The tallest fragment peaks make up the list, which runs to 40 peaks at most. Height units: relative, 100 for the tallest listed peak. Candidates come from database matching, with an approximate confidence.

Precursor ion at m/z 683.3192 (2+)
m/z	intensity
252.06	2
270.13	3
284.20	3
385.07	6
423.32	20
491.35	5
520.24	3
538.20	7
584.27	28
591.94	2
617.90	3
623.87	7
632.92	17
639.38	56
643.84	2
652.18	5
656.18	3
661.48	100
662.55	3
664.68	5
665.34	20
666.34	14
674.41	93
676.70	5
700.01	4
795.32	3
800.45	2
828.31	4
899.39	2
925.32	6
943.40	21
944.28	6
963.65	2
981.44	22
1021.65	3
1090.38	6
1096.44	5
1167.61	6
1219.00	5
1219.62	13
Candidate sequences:
#1 TPADWEKDFEK (prob. 99%)
Modified residues: none
Molecular formula: C62H88N14O21
Error: -0.7 ppm
Matched intensity: 53%
Cleavages seen: 9 of 10
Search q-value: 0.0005
Protein's organism: Butyrivibrio fibrisolvens
Neutral mass: 1364.624 Da
Peak assignments: 423.32 y3, 538.20 y4, 795.32 y6, 981.44 y7, 491.35 y7++, 1096.44 y8, 1167.61 y9, 584.27 y9++, 632.92 y10++, 270.13 b3, 385.07 b4, 828.31 b7, 943.40 b8, 1090.38 b9, 1219.62 b10, 520.24 y4-H2O, 252.06 b3-H2O, 925.32 b8-H2O, 800.45 a7, 674.41 precursor-H2O++, 944.28 b8 iso1

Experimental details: Sample conditions: medium: YCFA medium. Digestion: trypsin. Fragmentation by CID. Fragment tolerance: 0.5 m/z.